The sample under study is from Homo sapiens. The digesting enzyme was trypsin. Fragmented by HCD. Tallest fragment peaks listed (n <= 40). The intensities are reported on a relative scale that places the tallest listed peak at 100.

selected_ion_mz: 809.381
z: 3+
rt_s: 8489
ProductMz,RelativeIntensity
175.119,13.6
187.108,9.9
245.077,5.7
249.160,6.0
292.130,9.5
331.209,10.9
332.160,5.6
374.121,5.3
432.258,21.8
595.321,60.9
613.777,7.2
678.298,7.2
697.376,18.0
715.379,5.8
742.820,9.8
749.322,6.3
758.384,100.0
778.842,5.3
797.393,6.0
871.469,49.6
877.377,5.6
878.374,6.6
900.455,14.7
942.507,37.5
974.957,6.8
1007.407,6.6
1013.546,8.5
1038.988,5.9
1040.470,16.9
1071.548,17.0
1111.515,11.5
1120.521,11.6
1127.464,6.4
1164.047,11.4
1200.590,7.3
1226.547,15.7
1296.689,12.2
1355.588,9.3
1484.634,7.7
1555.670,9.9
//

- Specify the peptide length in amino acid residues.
  It has 20 residues.

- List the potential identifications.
  VSYQYRQDADEEALYYTGVR, probability 99%

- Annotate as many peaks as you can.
  175.119 -> y1, 187.108 -> b2, 245.077 -> int DE, 292.130 -> int YQ, 331.209 -> y3, 332.160 -> b3-H2O, 374.121 -> int DEE, 432.258 -> y4, 595.321 -> y5, 613.777 -> b10++, 678.298 -> b11++, 742.820 -> b12++, 758.384 -> y6, 797.393 -> b6, 871.469 -> y7, 942.507 -> y8, 974.957 -> y16++, 1038.988 -> y17++, 1071.548 -> y9, 1111.515 -> b9, 1120.521 -> y18++, 1200.590 -> y10, 1226.547 -> b10, 1355.588 -> b11, 1484.634 -> b12, 1555.670 -> b13

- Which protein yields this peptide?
  Matrix-remodeling-associated protein 5 (MXRA5, Q9NR99), residues 403 to 422.

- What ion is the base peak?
  The peak at m/z 758.384 is assigned to y6, which represents the last 6 residues (YYTGVR), charge 1+.